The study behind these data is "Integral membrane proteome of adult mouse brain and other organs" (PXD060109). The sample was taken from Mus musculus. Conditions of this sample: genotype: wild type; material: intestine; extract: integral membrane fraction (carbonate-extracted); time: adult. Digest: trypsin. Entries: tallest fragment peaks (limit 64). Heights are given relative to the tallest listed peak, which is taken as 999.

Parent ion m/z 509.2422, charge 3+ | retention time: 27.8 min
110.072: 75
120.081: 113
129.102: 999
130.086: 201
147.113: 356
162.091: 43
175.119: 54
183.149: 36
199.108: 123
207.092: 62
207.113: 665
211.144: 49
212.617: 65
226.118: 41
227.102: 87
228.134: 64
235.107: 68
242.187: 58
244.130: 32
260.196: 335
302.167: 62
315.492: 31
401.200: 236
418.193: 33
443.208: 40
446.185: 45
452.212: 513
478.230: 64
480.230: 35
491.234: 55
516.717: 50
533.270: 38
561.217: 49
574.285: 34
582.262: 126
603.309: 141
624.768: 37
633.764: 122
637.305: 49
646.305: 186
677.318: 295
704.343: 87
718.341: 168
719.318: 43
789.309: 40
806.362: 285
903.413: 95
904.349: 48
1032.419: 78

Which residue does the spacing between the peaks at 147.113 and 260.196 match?
Measured gap 113.083 versus residue mass 113.084: a match to leucine or isoleucine (L/I).

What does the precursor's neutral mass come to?
Mass (neutral) 1524.705 Da, computed as (m/z − 1.00728) × 3.

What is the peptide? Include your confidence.
SFKDSDKDGNGDLK, near certain

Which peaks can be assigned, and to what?
120.08 -> immonium F, 129.10 -> y1-H2O, 130.09 -> y1-NH3, 147.11 -> y1, 207.11 -> a2, 235.11 -> b2, 242.19 -> y2-H2O, 260.20 -> y2, 446.19 -> int(KDSD), 478.23 -> b4, 480.23 -> y13+++, 582.26 -> y11++, 603.31 -> y6, 633.76 -> b12++, 637.31 -> y12-H2O++, 646.31 -> y12++, 718.34 -> y7
Looks chimeric with: IPEGSSAAER/2 at m/z 508.75, with 175.12 -> y1, 211.14 -> b2, 533.27 -> y5, 677.32 -> y7, 806.36 -> y8, 903.41 -> y9